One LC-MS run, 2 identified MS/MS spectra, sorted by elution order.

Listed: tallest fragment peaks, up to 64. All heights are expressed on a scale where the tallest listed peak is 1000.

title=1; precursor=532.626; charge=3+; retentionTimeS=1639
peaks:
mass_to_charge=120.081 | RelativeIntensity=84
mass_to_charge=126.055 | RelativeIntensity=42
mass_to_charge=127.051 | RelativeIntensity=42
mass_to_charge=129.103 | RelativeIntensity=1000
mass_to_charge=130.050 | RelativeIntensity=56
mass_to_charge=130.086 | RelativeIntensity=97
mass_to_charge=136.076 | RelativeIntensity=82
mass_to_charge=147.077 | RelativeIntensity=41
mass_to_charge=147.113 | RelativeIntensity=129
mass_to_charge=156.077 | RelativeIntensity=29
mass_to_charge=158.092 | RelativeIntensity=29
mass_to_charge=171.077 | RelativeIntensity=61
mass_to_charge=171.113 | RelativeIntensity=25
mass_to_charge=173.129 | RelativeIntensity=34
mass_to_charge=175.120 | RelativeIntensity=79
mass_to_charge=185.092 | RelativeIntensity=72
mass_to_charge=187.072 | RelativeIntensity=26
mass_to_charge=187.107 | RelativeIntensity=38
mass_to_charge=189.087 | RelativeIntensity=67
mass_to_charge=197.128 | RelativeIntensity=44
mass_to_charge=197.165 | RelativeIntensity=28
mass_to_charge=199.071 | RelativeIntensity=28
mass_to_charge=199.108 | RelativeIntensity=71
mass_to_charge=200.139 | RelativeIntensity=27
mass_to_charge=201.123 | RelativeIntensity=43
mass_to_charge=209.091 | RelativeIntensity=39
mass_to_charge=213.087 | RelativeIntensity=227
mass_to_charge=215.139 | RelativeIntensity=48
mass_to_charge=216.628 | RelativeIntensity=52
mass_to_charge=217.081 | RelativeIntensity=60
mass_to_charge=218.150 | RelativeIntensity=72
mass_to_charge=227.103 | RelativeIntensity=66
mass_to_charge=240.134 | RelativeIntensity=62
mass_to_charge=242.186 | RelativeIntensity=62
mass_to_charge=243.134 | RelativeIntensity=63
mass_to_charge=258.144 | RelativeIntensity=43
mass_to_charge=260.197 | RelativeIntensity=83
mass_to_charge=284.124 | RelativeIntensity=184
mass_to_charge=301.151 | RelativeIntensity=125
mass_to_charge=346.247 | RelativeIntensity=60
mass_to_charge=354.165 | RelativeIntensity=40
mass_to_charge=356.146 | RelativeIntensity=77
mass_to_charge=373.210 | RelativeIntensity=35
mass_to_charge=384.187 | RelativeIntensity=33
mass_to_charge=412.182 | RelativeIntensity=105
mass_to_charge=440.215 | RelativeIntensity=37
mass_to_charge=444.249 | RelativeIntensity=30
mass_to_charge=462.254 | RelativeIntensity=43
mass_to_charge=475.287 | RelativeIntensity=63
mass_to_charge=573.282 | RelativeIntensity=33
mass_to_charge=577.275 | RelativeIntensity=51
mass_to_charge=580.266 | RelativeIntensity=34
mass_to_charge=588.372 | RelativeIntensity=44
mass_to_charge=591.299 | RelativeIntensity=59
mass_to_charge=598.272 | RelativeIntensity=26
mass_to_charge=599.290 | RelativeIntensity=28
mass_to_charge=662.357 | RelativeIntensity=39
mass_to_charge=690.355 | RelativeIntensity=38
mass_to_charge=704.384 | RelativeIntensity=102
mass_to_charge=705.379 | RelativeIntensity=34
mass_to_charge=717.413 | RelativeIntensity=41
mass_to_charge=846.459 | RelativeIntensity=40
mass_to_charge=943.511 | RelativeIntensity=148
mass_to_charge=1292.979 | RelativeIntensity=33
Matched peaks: 147.113 [y1], 218.150 [y2], 346.247 [y3], 475.287 [y4], 588.372 [y5], 717.413 [y6], 846.459 [y7], 943.511 [y8], 242.186 [b2], 129.103 [y1-H2O], 130.086 [y1-NH3], 200.139 [y2-H2O], 201.123 [y2-NH3]
Peptide: LKPDAQPEELEKAK
Estimated probability: 99%
Explained intensity: 39%; Bond coverage: 9 of 13; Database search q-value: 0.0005; Precursor neutral mass: 1594.856 Da; Specificity: one end was not made by the enzyme

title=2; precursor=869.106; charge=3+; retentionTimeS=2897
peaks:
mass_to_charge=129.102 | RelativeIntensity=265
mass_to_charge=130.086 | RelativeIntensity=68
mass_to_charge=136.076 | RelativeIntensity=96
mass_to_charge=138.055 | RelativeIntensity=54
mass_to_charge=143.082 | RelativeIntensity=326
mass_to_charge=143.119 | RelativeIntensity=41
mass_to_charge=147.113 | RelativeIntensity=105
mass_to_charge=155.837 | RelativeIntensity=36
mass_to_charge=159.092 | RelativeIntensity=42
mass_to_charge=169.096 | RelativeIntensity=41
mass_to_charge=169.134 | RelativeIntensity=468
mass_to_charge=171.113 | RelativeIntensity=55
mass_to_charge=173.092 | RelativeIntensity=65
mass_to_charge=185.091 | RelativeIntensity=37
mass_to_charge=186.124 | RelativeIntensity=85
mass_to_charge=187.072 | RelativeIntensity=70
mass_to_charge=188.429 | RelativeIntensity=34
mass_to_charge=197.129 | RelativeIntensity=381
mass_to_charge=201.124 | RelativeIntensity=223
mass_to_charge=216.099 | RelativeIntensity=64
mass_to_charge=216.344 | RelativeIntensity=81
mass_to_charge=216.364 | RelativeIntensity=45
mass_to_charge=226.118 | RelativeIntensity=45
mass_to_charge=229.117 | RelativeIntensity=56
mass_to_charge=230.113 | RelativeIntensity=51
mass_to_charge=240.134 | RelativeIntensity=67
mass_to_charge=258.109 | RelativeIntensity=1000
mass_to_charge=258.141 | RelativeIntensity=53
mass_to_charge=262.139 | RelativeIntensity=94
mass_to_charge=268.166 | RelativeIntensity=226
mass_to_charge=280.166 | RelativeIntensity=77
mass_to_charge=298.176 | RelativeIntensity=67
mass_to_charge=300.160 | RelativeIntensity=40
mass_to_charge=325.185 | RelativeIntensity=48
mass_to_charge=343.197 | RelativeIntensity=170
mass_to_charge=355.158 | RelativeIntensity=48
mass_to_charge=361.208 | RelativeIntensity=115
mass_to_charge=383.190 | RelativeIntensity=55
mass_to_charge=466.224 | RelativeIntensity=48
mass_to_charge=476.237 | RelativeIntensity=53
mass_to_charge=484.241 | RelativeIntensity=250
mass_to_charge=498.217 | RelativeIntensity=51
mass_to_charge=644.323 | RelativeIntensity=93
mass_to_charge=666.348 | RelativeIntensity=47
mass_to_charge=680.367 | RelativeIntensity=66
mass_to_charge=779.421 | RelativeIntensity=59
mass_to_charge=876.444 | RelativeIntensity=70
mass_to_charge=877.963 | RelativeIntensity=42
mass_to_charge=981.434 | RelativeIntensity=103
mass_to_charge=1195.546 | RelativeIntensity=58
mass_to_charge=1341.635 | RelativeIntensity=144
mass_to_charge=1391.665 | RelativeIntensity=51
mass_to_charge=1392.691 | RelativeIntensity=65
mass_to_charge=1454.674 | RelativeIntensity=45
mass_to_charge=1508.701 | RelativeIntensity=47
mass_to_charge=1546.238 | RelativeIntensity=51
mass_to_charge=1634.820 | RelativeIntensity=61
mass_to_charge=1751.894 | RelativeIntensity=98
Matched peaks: 147.113 [y1], 262.139 [y2], 361.208 [y3], 476.237 [y4], 644.323 [y6], 1341.635 [y12], 1751.894 [y16], 876.444 [y16++], 143.082 [b2], 258.109 [b3], 129.102 [y1-H2O], 130.086 [y1-NH3], 343.197 [y3-H2O], 230.113 [a3], 268.166 [int. PVA], 280.166 [int. PVT-H2O], 298.176 [int. PVT], 383.190 [int. PADV], 484.241 [int. PVATD], 498.217 [int. PADVD]
Peptide: AADIPVATDPVTLPDRSQNPADVDK
Estimated probability: 90%
Explained intensity: 53%; Bond coverage: 9 of 24; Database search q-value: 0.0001; Precursor neutral mass: 2604.296 Da; Specificity: one end was not made by the enzyme

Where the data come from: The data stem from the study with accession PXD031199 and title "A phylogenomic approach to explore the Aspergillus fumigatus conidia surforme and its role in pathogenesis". Trypsin shaving of the conidial surface of four Aspergillus species (A. fumigatus, A. fischeri, A. oerlinghausenensis, A. lentulus) in resting and swollen (4 h germinated) conidia. The aim is to find surface proteins unique to A. fumigatus. Three biological replicates per species. The protease here was trypsin. The peptides were measured on Q Exactive HF.